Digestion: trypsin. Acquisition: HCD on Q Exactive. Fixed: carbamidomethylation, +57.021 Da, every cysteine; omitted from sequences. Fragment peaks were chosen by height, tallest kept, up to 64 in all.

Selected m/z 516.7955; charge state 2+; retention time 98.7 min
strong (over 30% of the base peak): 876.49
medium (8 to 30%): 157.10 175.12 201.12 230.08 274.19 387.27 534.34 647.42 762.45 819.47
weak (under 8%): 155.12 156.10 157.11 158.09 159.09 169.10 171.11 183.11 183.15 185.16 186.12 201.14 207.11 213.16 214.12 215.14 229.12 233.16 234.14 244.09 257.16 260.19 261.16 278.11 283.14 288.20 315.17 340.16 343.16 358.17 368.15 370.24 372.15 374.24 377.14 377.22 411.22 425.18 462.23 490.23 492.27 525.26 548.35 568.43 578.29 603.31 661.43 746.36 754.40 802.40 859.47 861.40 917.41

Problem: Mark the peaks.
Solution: b(2) = 157.10 | y(1)-18 = 157.11 | y(1)-17 = 158.09 | y(1) = 175.12 | IV-28 internal = 185.16 | a(3) = 186.12 | DL-28 internal = 201.12 | IV internal = 213.16 | b(3) = 214.12 | DL internal = 229.12 | GGD internal = 230.08 | LF-28 internal = 233.16 | y(2)-17 = 257.16 | LF internal = 261.16 | y(2) = 274.19 | GGDL internal = 343.16 | b(5)-18 = 368.15 | y(3)-17 = 370.24 | LFI internal = 374.24 | y(3) = 387.27 | y(4) = 534.34 | y(5) = 647.42 | y(6) = 762.45 | y(7) = 819.47 | y(8)-17 = 859.47 | y(8) = 876.49

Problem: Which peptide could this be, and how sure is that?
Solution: GVGGDLFIVR
Conf.: firm

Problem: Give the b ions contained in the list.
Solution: b2 and b3.

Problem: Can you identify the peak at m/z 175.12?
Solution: The ion observed at m/z 175.12 is y(1). It represents the last residue (R), charge 1+.

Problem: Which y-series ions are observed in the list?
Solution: y1, y2, y3, y4, y5, y6, y7 and y8.

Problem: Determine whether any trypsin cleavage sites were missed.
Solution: Missed cleavages: none.